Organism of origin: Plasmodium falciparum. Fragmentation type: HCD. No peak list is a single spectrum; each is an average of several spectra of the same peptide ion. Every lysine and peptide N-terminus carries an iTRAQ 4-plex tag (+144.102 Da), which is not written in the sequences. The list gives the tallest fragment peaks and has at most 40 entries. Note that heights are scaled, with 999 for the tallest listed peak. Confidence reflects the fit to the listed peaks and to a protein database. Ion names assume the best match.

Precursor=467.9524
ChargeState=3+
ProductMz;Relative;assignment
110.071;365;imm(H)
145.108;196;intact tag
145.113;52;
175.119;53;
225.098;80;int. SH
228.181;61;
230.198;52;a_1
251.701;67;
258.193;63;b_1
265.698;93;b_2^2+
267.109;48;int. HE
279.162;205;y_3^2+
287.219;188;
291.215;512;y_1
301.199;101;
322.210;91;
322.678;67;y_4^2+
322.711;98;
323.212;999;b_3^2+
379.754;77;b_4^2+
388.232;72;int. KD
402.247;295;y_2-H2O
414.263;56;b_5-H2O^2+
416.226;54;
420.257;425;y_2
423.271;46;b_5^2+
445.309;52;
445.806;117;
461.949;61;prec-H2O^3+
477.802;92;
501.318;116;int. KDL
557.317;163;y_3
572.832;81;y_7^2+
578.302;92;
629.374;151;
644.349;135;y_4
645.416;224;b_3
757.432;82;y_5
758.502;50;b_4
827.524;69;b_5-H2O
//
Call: IKDLSHEK (firm, 99%)
Modifications: only the fixed ones
Formula: C54[13C]9H108N15[15N]3O17
Intensity explained: 78%
Bond coverage: 7 of 7
Order taken from the database: none